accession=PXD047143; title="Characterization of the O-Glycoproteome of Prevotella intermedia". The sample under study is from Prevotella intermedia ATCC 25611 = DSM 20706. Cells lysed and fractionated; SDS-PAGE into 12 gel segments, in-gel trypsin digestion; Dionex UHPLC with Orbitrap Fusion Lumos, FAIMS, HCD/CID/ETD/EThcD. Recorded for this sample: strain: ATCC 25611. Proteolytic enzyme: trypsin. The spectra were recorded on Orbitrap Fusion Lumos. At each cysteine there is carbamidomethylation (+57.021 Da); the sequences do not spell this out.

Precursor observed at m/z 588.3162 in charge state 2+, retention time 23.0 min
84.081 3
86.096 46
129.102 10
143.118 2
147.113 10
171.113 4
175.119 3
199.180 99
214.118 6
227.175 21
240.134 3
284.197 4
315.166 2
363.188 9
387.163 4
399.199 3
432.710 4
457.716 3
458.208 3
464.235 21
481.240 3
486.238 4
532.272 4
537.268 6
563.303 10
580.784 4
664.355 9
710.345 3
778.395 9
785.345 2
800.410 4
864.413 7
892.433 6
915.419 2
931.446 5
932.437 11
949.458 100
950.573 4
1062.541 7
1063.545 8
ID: LIGNNTVTSEK (confidence 0.99)
Mods: none
Monoisotopic mass: 1174.6194 Da
Bond coverage: 9 of 10
Neutral mass: 1174.618 Da
Cleavage: one end was not made by the enzyme
Order not shown by the fragments: S9-E10
Ions assigned:
84.081  imm(K-NH3)
86.096  imm(L/I)
129.102  y1-H2O
143.118  internal IG-CO
147.113  y1
171.113  internal IG
199.180  a2
227.175  b2
284.197  b3
315.166  internal NTV
363.188  y3
387.163  internal GNNT
399.199  internal IGNN
464.235  y4
563.303  y5
664.355  y6
778.395  y7
892.433  y8
931.446  y9-H2O
932.437  y9-NH3
949.458  y9
1062.541  y10
1063.545  y10 isotope